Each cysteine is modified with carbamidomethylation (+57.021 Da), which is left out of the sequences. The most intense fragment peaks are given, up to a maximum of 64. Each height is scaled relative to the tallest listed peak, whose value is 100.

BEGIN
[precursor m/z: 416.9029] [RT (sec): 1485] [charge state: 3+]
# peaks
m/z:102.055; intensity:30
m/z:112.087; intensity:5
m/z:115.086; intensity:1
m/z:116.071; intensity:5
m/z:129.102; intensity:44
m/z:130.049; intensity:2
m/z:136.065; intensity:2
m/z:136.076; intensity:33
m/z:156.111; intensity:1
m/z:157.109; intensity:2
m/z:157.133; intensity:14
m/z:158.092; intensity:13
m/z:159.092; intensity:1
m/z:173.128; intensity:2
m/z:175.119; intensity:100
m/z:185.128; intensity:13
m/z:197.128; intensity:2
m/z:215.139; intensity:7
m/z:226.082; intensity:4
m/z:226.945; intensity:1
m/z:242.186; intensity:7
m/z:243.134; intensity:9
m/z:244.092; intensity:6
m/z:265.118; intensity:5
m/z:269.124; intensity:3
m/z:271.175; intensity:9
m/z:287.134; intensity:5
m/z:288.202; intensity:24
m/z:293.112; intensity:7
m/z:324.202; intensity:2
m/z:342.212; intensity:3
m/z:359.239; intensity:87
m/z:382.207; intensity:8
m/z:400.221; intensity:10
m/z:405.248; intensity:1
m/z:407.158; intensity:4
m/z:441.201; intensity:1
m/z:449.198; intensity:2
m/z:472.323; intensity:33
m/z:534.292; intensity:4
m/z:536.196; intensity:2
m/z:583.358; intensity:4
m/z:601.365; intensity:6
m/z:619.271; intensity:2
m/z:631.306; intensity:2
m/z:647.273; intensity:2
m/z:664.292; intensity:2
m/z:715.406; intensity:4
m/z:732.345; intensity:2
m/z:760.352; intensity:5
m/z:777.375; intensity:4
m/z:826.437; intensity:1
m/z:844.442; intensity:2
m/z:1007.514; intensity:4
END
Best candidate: LKYENELALR - strong
Formula: C56H93N15O17 | Monoisotopic mass: 1247.6874 Da | Precursor mass error: -0.4 ppm | Intensity explained: 82% | Bonds covered: 8 of 9 | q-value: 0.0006 | Residues whose order the peaks leave open: L1-K2
Explained peaks: 102.055 = imm E; 112.087 = imm R-NH3; 136.076 = imm Y; 157.109 = y1-H2O; 157.133 = internal LA-CO; 158.092 = y1-NH3; 175.119 = y1; 185.128 = internal LA; 215.139 = internal EL-CO; 226.082 = internal EN-H2O; 242.186 = b2; 243.134 = internal EL; 244.092 = internal EN; 265.118 = internal YE-CO; 271.175 = y2-NH3; 288.202 = y2; 293.112 = internal YE; 342.212 = y3-NH3; 359.239 = y3; 405.248 = b3; 407.158 = internal YEN; 472.323 = y4; 534.292 = b4; 536.196 = internal YENE; 583.358 = y5-H2O; 601.365 = y5; 631.306 = b5-NH3; 715.406 = y6; 760.352 = b6-NH3; 777.375 = b6; 826.437 = y7-H2O; 844.442 = y7; 1007.514 = y8

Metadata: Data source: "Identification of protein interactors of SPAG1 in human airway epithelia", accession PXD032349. The sample is from Homo sapiens. Proteolysis was carried out with trypsin. Fragmentation was carried out by HCD, with Q Exactive HF as the instrument.